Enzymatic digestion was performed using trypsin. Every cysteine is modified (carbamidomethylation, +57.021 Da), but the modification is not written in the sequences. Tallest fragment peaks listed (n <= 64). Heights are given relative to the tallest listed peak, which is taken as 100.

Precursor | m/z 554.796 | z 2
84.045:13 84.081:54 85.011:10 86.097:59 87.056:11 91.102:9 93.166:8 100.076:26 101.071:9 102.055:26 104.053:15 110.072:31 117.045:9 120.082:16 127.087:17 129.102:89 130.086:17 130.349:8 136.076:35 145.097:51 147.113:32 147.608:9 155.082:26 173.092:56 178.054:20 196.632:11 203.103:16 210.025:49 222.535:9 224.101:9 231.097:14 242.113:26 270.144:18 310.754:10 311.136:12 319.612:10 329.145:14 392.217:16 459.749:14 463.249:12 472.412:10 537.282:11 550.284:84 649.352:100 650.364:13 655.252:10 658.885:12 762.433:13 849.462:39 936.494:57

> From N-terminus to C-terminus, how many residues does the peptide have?
12 residues in total.

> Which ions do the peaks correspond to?
y1 +K at 147.11, y4 +GST at 392.22, y5 +A at 463.25, y6 +S at 550.28, y7 +V at 649.35, y8 +L at 762.43, y9 +S at 849.46, y10 +S at 936.49, b2 +AT at 173.09, y1-H2O at 129.10, y1-NH3 at 130.09, y10-H2O++ at 459.75, b2-H2O at 155.08, b3-H2O at 242.11, b4-H2O at 329.15, a2 at 145.10, immonium K-NH3 at 84.08, immonium L/I at 86.10

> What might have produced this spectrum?
ATSSLVSAGSTK
Confidence in the match: secure, 99%

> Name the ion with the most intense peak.
The peak at m/z 649.352 is assigned to y7, which represents the last 7 residues (VSAGSTK), charge 1+.

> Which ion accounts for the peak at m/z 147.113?
m/z 147.113 = y1; the last residue (K), charge 1+.

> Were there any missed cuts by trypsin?
No, none.

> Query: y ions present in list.
y1, y4, y5, y6, y7, y8, y9 and y10.